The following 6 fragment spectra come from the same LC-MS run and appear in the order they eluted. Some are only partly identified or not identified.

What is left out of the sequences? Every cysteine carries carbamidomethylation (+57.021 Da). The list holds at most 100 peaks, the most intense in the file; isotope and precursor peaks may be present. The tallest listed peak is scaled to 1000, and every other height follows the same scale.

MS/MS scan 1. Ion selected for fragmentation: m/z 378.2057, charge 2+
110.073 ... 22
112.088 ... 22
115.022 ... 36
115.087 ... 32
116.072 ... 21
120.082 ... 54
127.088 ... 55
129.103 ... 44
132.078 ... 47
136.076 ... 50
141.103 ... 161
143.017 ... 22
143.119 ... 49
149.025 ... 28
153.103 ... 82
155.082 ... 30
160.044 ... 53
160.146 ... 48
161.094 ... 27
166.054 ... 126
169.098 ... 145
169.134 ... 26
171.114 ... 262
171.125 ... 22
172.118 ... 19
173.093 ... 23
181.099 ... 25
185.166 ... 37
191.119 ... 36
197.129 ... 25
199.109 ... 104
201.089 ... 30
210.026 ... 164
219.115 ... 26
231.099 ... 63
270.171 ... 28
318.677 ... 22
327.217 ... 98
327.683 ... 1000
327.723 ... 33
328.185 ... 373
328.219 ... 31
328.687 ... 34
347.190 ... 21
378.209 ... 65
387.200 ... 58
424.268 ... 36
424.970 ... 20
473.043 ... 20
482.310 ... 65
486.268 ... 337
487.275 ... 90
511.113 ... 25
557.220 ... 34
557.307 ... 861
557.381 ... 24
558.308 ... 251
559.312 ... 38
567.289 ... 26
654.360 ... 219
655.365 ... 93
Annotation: y2 +PD at 231.099, y3 +R at 387.200, y4 +V at 486.268, y5 +A at 557.307, y6 +P at 654.360, y6^2+ at 327.683, b2 +TP at 199.109, y6-H2O^2+ at 318.677, b2-H2O at 181.099, a2 at 171.114, p^2+ at 378.209, PA-CO internal at 141.103, PA internal at 169.098, AVR internal at 327.217, PAVR internal at 424.268, R-NH3 immonium at 112.088, a2 isotope at 172.118, y6^2+ isotope at 328.185, y6^2+ 2nd isotope at 328.687, y4 isotope at 487.275, y5 isotope at 558.308, y5 2nd isotope at 559.312, y6 isotope at 655.365
Putative peptide: TPAVRPD [0.99]

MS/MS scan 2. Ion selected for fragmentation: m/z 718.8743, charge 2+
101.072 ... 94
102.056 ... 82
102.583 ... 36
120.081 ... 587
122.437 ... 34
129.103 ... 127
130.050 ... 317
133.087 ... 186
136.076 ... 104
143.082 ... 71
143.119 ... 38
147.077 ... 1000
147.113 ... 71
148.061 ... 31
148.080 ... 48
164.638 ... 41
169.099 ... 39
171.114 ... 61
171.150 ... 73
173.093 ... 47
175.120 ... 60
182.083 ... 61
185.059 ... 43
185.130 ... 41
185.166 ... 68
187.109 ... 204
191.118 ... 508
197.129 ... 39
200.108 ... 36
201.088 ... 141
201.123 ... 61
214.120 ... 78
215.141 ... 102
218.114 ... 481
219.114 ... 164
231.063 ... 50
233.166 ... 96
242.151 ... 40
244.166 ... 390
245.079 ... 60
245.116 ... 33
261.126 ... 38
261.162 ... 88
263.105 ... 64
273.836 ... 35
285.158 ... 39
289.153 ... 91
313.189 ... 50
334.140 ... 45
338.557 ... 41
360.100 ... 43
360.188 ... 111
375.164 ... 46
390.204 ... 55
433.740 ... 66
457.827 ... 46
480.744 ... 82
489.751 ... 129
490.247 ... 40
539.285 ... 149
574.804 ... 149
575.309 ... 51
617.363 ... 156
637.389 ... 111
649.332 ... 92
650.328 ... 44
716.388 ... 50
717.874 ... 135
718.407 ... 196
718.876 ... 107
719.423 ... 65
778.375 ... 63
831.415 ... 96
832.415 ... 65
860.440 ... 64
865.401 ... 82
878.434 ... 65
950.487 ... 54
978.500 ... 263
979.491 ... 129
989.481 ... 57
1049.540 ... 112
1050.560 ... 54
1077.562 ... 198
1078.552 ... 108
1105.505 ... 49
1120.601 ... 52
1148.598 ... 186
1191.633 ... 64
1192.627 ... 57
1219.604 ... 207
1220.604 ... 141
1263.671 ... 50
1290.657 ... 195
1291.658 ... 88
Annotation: y1 +Q at 147.077, y2 +A at 218.114, y3 +A at 289.153, y4 +A at 360.188, b5 at 649.332, b6 +E at 778.375, b7 +S at 865.401, b8 +L at 978.500, b8^2+ at 489.751, b9 +V at 1077.562, b9^2+ at 539.285, b10 +A at 1148.598, b10^2+ at 574.804, y1-NH3 at 130.050, y2-NH3 at 201.088, b8-H2O^2+ at 480.744, a10 at 1120.601, p^2+ at 718.876, AAA internal at 214.120, VAA internal at 242.151, VAAA internal at 313.189, Q immonium at 101.072, E immonium at 102.056, Y immonium at 136.076, y1 isotope at 148.080, b10^2+ isotope at 575.309
Putative peptide: LRYTDESLVAAAQ [0.99]

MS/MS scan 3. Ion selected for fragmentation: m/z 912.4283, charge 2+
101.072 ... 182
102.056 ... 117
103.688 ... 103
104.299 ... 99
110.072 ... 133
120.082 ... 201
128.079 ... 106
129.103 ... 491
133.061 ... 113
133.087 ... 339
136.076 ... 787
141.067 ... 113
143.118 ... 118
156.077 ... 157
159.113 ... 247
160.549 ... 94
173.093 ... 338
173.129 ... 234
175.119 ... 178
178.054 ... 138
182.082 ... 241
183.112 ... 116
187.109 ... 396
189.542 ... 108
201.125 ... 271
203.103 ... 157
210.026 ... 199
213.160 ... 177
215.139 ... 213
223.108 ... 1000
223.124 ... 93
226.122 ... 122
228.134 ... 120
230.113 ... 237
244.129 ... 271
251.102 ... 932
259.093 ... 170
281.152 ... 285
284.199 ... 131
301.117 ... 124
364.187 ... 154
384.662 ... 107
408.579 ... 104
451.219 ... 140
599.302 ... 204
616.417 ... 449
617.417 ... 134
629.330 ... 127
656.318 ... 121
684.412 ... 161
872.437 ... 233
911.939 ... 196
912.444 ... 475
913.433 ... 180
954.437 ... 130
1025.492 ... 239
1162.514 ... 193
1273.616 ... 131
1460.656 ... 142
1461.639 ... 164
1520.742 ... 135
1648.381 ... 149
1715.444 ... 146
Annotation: y1 +Y at 182.082, y2 +V at 281.152, y8 at 954.437, y9 +A at 1025.492, y13 at 1460.656, b2 +SY at 251.102, b3 +I at 364.187, b4 +S at 451.219, a2 at 223.108, Q immonium at 101.072, Y immonium at 136.076
Putative peptide: SYISGYQASRDDLSVY [0.75]

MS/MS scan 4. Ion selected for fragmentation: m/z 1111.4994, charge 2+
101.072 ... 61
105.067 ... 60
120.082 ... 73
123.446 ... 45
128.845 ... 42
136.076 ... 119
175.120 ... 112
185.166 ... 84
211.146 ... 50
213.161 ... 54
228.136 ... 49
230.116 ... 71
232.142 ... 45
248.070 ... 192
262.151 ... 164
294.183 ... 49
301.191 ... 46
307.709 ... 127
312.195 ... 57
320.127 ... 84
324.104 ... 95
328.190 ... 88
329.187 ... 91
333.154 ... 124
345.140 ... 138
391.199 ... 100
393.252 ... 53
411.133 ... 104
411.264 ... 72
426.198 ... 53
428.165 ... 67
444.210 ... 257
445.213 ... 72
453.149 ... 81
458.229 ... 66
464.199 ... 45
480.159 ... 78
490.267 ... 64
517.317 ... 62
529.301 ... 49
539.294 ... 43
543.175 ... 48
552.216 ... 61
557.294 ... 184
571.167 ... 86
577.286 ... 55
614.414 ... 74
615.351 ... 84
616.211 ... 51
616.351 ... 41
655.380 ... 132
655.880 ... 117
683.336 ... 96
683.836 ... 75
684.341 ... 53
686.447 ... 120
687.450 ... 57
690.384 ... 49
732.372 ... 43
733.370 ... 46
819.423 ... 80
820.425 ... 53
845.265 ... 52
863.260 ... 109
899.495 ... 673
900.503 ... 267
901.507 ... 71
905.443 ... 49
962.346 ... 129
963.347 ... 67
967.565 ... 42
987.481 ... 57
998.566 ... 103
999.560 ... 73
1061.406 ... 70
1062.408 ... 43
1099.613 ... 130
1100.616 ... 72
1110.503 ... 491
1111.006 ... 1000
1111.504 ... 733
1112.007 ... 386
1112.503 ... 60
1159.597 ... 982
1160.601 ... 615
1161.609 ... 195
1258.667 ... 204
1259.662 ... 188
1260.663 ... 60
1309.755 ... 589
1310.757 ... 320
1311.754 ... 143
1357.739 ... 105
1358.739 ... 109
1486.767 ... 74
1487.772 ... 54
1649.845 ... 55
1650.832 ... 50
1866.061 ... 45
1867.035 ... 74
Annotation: y1 +R at 175.120, y2 +S at 262.151, y3 +E at 391.199, y4 +V at 490.267, y6 +SI at 690.384, y7 +E at 819.423, y10 +PKD at 1159.597, y11 +V at 1258.667, y12 +V at 1357.739, y13 +E at 1486.767, y14 +Y at 1649.845, y15^2+ +C at 905.443, b2 +SC at 248.070, b3 +Y at 411.133, b4 +C at 571.167, b6 +YE at 863.260, b7 +V at 962.346, b8 +V at 1061.406, b6-H2O at 845.265, p^2+ at 1110.503, EVV internal at 328.190, CYEV internal at 552.216, YCYE internal at 616.211, Y immonium at 136.076, y7 isotope at 820.425, b7 isotope at 963.347, b8 isotope at 1062.408, p^2+ isotope at 1111.006, p^2+ 2nd isotope at 1111.504, p^2+ 3rd isotope at 1112.007, y10 isotope at 1160.601, y10 2nd isotope at 1161.609, y11 isotope at 1259.662, y11 2nd isotope at 1260.663, y12 isotope at 1358.739, y13 isotope at 1487.772
Putative peptide: SCYCYEVVPKDESIVESR at M+2 [0.90]

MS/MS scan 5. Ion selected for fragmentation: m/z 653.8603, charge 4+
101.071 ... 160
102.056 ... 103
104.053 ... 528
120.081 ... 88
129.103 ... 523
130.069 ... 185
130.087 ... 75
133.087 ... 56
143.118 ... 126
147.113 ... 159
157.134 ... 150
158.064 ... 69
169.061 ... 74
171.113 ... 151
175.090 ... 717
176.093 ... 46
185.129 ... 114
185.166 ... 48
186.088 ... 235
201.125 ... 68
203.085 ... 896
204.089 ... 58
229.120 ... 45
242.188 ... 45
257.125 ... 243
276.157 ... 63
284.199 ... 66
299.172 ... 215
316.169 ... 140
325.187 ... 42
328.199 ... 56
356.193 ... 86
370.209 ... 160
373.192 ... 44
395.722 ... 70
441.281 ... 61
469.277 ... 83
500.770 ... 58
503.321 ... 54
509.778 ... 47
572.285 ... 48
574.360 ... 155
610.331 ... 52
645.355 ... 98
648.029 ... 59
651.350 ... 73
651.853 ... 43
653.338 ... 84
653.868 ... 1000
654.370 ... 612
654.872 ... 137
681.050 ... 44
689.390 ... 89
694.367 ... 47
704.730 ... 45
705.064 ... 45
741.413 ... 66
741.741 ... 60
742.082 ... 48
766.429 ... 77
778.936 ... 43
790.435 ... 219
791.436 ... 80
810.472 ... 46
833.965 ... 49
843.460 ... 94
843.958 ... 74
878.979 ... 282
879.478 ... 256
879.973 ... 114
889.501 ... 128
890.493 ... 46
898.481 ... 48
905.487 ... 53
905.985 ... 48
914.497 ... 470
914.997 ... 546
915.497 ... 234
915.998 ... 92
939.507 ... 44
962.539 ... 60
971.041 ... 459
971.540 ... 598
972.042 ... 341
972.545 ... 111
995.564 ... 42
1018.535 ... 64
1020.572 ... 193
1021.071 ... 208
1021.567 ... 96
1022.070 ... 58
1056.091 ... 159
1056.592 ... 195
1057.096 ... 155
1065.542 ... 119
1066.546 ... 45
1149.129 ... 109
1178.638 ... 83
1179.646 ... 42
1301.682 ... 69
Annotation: y1 +K at 147.113, y2 +E at 276.157, y4 +KV at 503.321, y5 +A at 574.360, y6 +D at 689.390, y7 +T at 790.435, y7^2+ at 395.722, y8 +V at 889.501, y9 +E at 1018.535, y9^2+ at 509.778, y12 +PSV at 1301.682, y12^2+ at 651.350, y14^2+ +RV at 778.936, y15^2+ +E at 843.460, y16^2+ +A at 878.979, y17^2+ +A at 914.497, y18^2+ +L at 971.041, y19^2+ +V at 1020.572, y20^2+ +A at 1056.091, b2 +MA at 203.085, b3 +L at 316.169, b4 +G at 373.192, b6 +QA at 572.285, y1-H2O at 129.103, y1-NH3 at 130.087, y2-NH3^2+ at 130.069, y9-H2O^2+ at 500.770, y17-H2O^2+ at 905.487, y18-NH3^2+ at 962.539, b8-H2O at 766.429, a2 at 175.090, LG-CO internal at 143.118, AL-CO internal at 157.134, LG internal at 171.113, AL internal at 185.129, GQ internal at 186.088, VT internal at 201.125, VE internal at 229.120, GQA internal at 257.125, AVL internal at 284.199, LGQ internal at 299.172, GQAV internal at 356.193, ALGQ internal at 370.209, Q immonium at 101.071, E immonium at 102.056, M immonium at 104.053, a2 isotope at 176.093, b2 isotope at 204.089, y12^2+ isotope at 651.853, y7 isotope at 791.436, y15^2+ isotope at 843.958, y16^2+ isotope at 879.478, y16^2+ 2nd isotope at 879.973, y17-H2O^2+ isotope at 905.985, y17^2+ isotope at 914.997, y17^2+ 2nd isotope at 915.497, y17^2+ 3rd isotope at 915.998, y18^2+ isotope at 971.540, y18^2+ 2nd isotope at 972.042, y18^2+ 3rd isotope at 972.545, y19^2+ isotope at 1021.071, y19^2+ 2nd isotope at 1021.567, y19^2+ 3rd isotope at 1022.070, y20^2+ isotope at 1056.592, y20^2+ 2nd isotope at 1057.096
Putative peptide: MALGQAVLAAERVPSVEVTDAKVEK at M+1 [0.99]

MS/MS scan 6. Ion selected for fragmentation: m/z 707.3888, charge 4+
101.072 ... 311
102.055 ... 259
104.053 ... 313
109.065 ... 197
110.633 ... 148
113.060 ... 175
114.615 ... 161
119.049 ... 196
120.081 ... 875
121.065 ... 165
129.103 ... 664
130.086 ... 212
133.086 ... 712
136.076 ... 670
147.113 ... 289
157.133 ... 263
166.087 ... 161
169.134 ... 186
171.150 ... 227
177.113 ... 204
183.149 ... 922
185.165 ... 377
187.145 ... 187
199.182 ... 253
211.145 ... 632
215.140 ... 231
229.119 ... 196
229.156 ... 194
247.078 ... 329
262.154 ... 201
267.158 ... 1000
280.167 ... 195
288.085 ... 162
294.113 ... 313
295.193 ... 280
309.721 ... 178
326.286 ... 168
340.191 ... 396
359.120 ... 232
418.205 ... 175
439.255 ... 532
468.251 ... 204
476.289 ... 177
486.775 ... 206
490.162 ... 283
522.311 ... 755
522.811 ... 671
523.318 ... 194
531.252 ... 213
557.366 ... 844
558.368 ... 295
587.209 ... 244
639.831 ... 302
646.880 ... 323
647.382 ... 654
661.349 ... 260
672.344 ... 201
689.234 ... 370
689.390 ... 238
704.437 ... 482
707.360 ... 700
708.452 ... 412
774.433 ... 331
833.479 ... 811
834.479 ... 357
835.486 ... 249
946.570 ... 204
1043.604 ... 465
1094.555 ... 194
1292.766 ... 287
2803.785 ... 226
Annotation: y1 +K at 147.113, y5 at 557.366, y6 +F at 704.437, y7 +E at 833.479, y8 +L at 946.570, y9 +P at 1043.604, y9^2+ at 522.311, b2 +MD at 247.078, b5 +GDA at 490.162, b6 +P at 587.209, b13^2+ at 672.344, y1-H2O at 129.103, y1-NH3 at 130.086, DGD internal at 288.085, DGDA internal at 359.120, PILD internal at 439.255, SFKL internal at 476.289, E immonium at 102.055, M immonium at 104.053, F immonium at 120.081, y9^2+ isotope at 522.811, y5 isotope at 558.368, y7 isotope at 834.479, y7 2nd isotope at 835.486
Putative peptide: MDGDAPPIASFKLPILDPLEFPVTIK at M+2 [0.90]

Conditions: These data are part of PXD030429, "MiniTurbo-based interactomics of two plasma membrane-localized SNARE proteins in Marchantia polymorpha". Origin (species): Marchantia polymorpha. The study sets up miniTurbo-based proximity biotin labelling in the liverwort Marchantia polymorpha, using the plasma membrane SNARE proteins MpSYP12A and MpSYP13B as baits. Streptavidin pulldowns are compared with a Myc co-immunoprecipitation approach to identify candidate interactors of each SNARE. Digestion enzyme: trypsin. These are HCD spectra acquired on Q Exactive.